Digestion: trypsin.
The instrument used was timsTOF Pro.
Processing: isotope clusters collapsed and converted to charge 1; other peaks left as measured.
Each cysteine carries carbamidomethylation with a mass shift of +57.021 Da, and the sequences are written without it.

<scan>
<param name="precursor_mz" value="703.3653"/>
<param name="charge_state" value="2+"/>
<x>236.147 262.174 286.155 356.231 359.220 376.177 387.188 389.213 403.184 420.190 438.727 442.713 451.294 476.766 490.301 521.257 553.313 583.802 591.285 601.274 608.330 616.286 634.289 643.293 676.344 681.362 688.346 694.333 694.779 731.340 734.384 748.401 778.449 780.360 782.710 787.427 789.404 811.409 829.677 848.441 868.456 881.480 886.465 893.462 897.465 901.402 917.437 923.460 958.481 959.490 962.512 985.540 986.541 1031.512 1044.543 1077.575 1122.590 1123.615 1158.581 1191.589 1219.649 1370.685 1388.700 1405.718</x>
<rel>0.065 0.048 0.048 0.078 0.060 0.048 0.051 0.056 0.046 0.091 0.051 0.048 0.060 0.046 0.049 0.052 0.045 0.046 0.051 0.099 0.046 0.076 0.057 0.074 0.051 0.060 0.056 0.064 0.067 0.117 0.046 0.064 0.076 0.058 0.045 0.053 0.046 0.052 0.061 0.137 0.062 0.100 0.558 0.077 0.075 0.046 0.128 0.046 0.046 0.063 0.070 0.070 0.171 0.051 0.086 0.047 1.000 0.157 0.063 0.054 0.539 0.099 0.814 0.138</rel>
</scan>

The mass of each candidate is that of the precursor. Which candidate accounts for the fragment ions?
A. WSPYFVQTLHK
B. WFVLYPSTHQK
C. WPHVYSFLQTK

WPHVYSFLQTK, option C.

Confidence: high
Peak assignments: 886.465 = y7; 985.540 = y8 +V; 1122.590 = y9 +H; 1219.649 = y10 +P; 917.437 = b7; 1158.581 = b9 +LQ; 868.456 = y7-H2O; 403.184 = b3-H2O